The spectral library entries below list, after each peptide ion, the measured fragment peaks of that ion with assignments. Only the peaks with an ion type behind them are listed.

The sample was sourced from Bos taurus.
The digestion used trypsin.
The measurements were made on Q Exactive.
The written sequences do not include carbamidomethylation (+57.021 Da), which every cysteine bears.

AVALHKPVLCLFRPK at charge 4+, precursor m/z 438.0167
110.072 41% "Imm-H"
120.082 56% "Imm-F"
129.103 45% "y1-H2O"
130.087 8% "y1-NH3"
143.119 100% "a2"
147.113 15% "y1"
157.134 68% "internal AL-CO"
169.134 12% "internal PV-CO"
171.114 31% "b2"
185.129 24% "internal AL"
197.129 13% "internal PV"
242.151 10% "b3"
244.167 9% "y2"
251.152 7% "internal LH"
266.162 22% "internal HK"
304.178 8% "internal FR"
310.695 55% "b6++"
322.189 16% "internal ALH"
400.268 7% "y3"
410.730 7% "y6++"
450.284 9% "internal ALHK"
465.610 9% "y11+++"
526.983 6% "y13+++"
547.337 42% "y4"
565.332 12% "y9++"
629.380 9% "y10++"
660.421 30% "y5"
689.400 34% "y11-NH3++"
697.911 9% "y11++"
820.453 39% "y6"
933.537 13% "y7"
1129.659 29% "y9"
Conf.: 99%